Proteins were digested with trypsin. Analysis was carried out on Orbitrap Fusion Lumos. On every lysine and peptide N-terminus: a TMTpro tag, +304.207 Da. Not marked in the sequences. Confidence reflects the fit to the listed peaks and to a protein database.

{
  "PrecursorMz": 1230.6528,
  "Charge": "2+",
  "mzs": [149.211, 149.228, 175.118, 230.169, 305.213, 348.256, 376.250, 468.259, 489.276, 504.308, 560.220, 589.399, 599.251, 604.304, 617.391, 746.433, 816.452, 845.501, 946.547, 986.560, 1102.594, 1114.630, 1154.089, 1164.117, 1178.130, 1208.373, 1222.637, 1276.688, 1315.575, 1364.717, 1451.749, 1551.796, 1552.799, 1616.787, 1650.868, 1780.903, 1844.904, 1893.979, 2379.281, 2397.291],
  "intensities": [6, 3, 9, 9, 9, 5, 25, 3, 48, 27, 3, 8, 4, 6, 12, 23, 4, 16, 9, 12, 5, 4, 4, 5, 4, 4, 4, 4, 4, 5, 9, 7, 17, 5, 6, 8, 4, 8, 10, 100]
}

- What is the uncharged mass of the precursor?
  By the relation M = (m/z − 1.00728) × 2, M is 2459.291 Da.

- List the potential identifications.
  AQIEVTSSYTM(+15.99)LVIDNVTR - firm

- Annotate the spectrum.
  y1 (175.118); cleaved tag (305.213); a1 (348.256); b1 (376.250); y4 (489.276); b2 (504.308); a3 (589.399); y5 (604.304); b3 (617.391); b4 (746.433); y7 (816.452); b5 (845.501); b6 (946.547); b8-H2O (1102.594); y11-CH4SO (1276.688); y14-CH4SO (1551.796); y15-CH4SO (1650.868)

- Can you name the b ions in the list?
  b1, b2, b3, b4, b5 and b6.

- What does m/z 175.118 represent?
  That's y1 at m/z 175.118, in other words the last residue (R), charge 1+.

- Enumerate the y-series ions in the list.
  y1, y4, y5 and y7.

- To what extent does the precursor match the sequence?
  From the calculated m/z, 1230.6524, an error of +0.3 ppm follows.